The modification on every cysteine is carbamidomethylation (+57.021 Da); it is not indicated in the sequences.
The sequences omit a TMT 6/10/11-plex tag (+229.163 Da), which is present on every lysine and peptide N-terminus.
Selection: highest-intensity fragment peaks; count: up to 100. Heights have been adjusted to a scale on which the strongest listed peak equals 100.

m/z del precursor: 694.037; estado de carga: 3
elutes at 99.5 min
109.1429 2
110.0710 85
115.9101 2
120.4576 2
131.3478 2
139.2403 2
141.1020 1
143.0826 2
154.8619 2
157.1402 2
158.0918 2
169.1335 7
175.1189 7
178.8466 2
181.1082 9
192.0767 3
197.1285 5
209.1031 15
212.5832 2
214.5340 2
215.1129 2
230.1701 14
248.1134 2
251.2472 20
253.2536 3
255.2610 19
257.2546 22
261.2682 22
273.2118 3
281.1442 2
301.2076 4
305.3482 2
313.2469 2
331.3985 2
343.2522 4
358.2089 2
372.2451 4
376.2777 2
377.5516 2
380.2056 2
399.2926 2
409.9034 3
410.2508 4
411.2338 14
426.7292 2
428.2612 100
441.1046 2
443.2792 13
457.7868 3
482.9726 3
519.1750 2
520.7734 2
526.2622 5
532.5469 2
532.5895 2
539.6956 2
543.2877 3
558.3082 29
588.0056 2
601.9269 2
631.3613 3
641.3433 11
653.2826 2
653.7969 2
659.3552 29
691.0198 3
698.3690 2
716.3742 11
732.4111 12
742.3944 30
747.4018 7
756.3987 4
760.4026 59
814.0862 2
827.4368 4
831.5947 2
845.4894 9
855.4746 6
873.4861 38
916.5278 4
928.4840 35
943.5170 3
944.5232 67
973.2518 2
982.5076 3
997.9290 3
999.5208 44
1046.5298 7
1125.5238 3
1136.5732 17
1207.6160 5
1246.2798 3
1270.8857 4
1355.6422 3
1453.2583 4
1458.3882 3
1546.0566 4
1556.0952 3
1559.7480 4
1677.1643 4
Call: AAADTTLAHATANVDPVGR 99%
Bonds covered: 15 of 18 | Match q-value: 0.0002 | Observed mass: 2079.089 Da | Residues whose order the peaks leave open: N13-V14, P16-G18
Fragment matches: 175.12 y1, 428.26 y4, 543.29 y5, 756.40 y7, 827.44 y8, 928.48 y9, 999.52 y10, 1136.57 y11, 1207.62 y12, 301.21 b1, 372.25 b2, 443.28 b3, 558.31 b4, 659.36 b5, 760.40 b6, 873.49 b7, 944.52 b8, 158.09 y1-NH3, 215.11 y2-NH3, 410.25 y4-H2O, 411.23 y4-NH3, 526.26 y5-NH3, 641.34 b5-H2O, 742.39 b6-H2O, 855.47 b7-H2O, 273.21 a1, 631.36 a5, 732.41 a6, 845.49 a7, 916.53 a8, 143.08 int AA, 169.13 int PV-CO, 181.11 int AH-CO, 197.13 int PV, 209.10 int AH, 110.07 H immonium, 230.17 intact tag

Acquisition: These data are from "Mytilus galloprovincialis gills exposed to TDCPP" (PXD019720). The sample comes from Mytilus galloprovincialis. Sample conditions: run type: fraction series; material: gills; mixed conditions: control, solvent control (acetone) and TDCPP 10 µg/L at 7 and 28 days; extract: high pH reversed-phase peptide fraction; fraction: fraction 7. Enzyme: trypsin. Spectra were acquired on LTQ Orbitrap Elite.